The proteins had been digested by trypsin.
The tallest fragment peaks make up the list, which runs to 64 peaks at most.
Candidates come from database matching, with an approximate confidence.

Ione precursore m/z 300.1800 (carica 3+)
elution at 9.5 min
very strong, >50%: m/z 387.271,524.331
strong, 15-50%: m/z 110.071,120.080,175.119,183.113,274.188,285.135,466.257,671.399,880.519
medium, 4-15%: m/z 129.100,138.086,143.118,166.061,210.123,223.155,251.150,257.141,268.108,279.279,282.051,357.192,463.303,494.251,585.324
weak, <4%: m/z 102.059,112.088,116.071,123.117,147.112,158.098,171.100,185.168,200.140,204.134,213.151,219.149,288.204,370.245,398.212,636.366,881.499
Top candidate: QVFHIVR, very high
Mass error: -0.3 ppm
Intensity explained: 69%
Cleavages seen: 5 of 6
Peak identities:
110.071  imm(H)
112.088  imm(R-NH3)
120.080  imm(F)
175.119  y1
200.140  a2
210.123  b2-H2O
223.155  int HI-CO
251.150  int HI
257.141  int FH-CO
274.188  y2
285.135  int FH
357.192  b3-H2O
370.245  y3-NH3
387.271  y3
494.251  b4-H2O
524.331  y4
671.399  y5